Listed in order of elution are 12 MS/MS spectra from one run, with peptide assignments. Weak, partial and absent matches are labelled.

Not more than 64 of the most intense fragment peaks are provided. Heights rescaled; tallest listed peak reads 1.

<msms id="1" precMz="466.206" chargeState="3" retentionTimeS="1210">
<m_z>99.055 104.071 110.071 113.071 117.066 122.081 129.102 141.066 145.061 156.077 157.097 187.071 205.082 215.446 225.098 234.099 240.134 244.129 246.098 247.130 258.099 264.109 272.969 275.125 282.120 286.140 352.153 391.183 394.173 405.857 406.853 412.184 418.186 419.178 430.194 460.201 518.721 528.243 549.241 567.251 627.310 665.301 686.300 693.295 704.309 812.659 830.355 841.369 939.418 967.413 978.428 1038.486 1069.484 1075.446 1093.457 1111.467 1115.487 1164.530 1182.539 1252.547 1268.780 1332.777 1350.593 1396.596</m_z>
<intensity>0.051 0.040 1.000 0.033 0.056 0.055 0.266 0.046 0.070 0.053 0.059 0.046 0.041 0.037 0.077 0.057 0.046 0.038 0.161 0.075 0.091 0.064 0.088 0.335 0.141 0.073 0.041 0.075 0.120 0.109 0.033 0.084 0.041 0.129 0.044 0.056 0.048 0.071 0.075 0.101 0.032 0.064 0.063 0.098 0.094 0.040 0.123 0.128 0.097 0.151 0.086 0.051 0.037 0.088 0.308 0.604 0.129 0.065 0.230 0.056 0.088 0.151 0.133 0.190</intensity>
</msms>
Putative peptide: SGHHHHHHHHH
Probability: 0.99
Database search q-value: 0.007
Annotation: 156.077 y(1)+; 430.194 y(3)+; 567.251 y(4)+; 704.309 y(5)+; 841.369 y(6)+; 978.428 y(7)+; 1115.487 y(8)+; 1252.547 y(9)+; 418.186 y(9)+++; 145.061 b(2)+; 282.120 b(3)+; 419.178 b(4)+; 693.295 b(6)+; 830.355 b(7)+; 967.413 b(8)+; 275.125 y(2)-H2O+; 412.184 y(3)-H2O+; 549.241 y(4)-H2O+; 264.109 b(3)-H2O+; 117.066 a(2)+; 391.183 a(4)+; 665.301 a(6)+; 939.418 a(8)+; 460.201 parent-H2O+++; 1396.596 parent+; 110.071 H immonium

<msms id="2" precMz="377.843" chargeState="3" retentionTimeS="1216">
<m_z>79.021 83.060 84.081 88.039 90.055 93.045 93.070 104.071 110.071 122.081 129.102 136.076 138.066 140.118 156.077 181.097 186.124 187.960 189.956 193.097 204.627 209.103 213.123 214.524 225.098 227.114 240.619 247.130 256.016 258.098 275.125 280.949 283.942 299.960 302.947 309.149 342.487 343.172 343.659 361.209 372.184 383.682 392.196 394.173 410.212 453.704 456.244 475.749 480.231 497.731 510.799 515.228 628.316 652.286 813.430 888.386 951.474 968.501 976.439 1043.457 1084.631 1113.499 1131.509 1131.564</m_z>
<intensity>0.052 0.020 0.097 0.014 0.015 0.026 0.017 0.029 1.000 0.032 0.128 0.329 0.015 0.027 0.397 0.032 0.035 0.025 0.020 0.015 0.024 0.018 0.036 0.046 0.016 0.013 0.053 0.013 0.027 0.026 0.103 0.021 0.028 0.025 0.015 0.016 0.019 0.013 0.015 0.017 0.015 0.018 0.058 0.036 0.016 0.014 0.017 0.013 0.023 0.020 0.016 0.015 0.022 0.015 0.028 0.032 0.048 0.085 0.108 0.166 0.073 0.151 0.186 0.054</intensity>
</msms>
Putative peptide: no peptide assigned

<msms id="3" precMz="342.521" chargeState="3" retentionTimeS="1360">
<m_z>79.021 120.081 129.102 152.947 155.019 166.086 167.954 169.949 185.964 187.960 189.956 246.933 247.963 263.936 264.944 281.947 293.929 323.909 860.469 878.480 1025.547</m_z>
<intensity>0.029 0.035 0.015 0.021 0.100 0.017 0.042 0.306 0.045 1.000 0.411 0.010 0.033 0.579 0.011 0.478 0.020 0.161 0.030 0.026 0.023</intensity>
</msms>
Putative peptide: no confident match

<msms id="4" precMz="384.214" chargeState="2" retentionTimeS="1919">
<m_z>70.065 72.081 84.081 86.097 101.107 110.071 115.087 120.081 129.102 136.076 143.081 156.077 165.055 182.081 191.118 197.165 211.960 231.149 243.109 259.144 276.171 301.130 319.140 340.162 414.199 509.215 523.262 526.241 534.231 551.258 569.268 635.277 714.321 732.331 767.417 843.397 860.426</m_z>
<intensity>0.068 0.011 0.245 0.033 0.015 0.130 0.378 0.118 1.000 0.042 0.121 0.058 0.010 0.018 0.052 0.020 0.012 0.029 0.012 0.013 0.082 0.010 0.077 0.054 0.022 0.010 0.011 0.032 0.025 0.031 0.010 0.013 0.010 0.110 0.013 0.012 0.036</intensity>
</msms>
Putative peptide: unknown

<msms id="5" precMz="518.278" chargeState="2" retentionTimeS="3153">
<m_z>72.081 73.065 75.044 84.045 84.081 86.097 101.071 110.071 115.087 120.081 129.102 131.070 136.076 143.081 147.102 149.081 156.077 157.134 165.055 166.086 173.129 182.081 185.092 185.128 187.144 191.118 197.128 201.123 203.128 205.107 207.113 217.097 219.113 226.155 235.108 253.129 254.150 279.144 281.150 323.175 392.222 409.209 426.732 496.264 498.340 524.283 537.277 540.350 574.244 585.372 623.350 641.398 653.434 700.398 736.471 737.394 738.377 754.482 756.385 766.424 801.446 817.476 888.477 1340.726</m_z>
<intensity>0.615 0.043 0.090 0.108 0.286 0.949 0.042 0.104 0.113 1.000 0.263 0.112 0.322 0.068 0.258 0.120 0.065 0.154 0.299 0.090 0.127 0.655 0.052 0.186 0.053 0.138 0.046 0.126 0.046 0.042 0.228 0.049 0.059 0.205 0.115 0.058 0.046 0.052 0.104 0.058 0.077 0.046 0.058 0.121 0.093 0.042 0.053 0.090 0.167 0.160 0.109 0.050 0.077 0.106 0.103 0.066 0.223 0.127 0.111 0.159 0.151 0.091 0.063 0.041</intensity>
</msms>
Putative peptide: FSTDSPRLL
Probability: 0.98
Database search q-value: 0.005
Annotation: 498.340 y(4)+; 585.372 y(5)+; 700.398 y(6)+; 801.446 y(7)+; 888.477 y(8)+; 235.108 b(2)+; 392.222 y(7)-H2O++; 217.097 b(2)-H2O+; 207.113 a(2)+; 86.097 L/I immonium; 120.081 F immonium

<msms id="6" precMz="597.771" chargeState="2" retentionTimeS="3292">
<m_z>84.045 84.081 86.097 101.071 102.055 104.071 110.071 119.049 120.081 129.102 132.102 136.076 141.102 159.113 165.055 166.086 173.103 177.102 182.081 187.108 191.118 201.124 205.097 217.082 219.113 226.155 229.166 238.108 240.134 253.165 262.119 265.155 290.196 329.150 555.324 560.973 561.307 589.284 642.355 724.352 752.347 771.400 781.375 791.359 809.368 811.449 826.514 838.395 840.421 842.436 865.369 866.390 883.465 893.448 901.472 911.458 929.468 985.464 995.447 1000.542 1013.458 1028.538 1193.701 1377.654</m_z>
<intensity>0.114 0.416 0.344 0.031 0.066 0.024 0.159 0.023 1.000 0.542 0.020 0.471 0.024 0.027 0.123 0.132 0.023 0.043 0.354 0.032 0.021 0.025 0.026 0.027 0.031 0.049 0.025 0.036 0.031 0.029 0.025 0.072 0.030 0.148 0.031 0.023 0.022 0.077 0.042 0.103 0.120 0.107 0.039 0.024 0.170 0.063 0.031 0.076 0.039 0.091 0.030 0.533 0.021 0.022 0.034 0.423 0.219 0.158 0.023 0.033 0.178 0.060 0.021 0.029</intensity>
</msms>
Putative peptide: RGFGGGGYGGFY
Probability: 0.90
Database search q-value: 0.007
Annotation: 182.081 y(1)+; 329.150 y(2)+; 589.284 b(7)+; 752.347 b(8)+; 809.368 b(9)+; 866.390 b(10)+; 1013.458 b(11)+; 791.359 b(9)-H2O+; 995.447 b(11)-H2O+; 724.352 a(8)+; 781.375 a(9)+; 838.395 a(10)+; 985.464 a(11)+; 177.102 internal-GF-CO; 205.097 internal-GF; 262.119 internal-GFG; 120.081 F immonium; 136.076 Y immonium

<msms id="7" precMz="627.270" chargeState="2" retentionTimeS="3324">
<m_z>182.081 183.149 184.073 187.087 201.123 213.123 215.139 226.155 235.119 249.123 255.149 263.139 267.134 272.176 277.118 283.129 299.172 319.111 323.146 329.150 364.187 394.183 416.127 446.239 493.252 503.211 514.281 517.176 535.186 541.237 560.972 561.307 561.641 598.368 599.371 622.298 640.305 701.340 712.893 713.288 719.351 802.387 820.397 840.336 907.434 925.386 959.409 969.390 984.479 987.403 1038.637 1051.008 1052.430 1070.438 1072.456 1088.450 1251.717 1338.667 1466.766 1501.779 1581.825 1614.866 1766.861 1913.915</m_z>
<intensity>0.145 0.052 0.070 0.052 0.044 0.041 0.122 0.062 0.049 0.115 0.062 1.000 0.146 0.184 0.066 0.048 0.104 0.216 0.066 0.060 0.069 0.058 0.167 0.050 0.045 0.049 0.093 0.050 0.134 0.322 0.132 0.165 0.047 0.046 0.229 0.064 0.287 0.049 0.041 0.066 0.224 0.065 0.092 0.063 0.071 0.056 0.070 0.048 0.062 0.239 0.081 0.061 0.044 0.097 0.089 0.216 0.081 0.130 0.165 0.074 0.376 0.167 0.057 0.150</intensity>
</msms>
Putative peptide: none found

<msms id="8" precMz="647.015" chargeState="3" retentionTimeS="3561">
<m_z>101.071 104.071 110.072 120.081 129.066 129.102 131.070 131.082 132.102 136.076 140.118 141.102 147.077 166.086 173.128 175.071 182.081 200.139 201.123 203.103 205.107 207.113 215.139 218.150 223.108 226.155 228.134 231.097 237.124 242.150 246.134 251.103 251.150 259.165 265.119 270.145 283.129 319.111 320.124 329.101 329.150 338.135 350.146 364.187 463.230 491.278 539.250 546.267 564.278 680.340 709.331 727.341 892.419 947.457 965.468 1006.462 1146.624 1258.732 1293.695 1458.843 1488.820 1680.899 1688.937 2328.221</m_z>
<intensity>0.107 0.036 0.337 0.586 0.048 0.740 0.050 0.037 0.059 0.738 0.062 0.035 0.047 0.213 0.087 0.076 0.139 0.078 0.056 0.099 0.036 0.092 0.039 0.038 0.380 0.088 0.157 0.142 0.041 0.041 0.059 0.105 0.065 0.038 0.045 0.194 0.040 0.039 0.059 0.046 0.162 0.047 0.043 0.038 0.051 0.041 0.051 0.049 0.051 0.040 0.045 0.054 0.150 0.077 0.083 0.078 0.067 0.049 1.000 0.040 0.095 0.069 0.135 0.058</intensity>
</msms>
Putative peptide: unknown

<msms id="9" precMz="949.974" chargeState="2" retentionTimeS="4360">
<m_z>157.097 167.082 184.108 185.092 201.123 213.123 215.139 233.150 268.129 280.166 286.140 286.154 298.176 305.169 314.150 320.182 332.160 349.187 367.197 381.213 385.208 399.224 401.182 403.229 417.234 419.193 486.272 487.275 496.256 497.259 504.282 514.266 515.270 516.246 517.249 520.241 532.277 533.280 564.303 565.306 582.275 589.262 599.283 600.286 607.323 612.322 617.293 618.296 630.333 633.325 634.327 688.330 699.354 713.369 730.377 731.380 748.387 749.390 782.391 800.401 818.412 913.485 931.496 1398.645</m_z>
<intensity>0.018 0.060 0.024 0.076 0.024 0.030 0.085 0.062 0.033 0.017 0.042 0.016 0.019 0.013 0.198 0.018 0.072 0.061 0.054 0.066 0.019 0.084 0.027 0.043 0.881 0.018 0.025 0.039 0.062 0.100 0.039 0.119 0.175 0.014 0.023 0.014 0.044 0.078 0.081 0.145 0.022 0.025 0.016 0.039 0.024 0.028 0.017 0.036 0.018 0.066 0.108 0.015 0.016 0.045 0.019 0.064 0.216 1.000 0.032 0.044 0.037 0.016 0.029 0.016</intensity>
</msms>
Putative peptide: FPSTSIKTEPVTDEPPPG
Probability: 0.20
Also possible: EFGRFASFEAQGALANIA 0.15; something unlisted 0.65
More than one peptide fits the precursor and some of the fragments.
Annotation (first sequence): 367.197 y(4)+; 332.160 b(3)+; 520.241 b(5)+; 633.325 b(6)+; 496.256 b(9)++; 349.187 y(4)-H2O+; 314.150 b(3)-H2O+

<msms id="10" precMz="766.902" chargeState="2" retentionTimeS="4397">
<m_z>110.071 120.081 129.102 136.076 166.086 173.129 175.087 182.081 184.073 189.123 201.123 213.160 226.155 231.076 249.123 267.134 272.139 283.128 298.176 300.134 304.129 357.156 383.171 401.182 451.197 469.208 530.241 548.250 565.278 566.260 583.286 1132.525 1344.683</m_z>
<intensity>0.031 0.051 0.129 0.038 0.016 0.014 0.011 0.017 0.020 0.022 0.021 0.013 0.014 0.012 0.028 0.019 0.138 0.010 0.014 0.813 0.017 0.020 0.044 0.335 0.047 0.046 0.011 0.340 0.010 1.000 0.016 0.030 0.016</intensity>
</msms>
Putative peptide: KDLNLDGFNDIVIG
Probability: 0.60
Also possible: something unlisted 0.40
Annotation: 189.123 y(2)+; 1132.525 b(10)+; 1344.683 b(12)+; 120.081 F immonium

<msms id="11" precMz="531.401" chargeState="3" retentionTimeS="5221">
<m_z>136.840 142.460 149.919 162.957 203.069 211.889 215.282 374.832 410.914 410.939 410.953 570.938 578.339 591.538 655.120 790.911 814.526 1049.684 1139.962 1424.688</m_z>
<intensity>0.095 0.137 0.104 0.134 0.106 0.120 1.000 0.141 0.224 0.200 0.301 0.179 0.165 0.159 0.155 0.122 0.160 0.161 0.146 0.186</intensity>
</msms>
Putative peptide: not identified

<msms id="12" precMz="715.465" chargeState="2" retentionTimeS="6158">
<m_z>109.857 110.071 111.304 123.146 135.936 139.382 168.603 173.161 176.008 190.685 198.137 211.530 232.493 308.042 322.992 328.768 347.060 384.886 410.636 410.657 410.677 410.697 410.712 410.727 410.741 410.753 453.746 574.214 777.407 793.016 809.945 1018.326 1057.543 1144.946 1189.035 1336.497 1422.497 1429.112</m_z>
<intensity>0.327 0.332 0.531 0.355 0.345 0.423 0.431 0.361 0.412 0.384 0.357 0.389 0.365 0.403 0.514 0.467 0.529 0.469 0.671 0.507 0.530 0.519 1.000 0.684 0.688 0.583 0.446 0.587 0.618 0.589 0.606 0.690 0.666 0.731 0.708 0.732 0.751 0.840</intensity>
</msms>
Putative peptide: no confident match

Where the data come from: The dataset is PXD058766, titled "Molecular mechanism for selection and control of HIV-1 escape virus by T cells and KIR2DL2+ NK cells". Species listed for the study: Homo sapiens and Human immunodeficiency virus 1. Sample conditions: strain: CD4.221-C*12:02; material: B lymphoblastoid cells; treatment: HIV-1 NL4-3 PolV472A infection; genotype: virus Pol V472A mutant; time: 3 days post infection; extract: HLA class I peptides (W6/32 immunoprecipitation); fraction: even fraction pool. Data were acquired on peptides that had not been treated with a protease. Acquired on Q Exactive HF.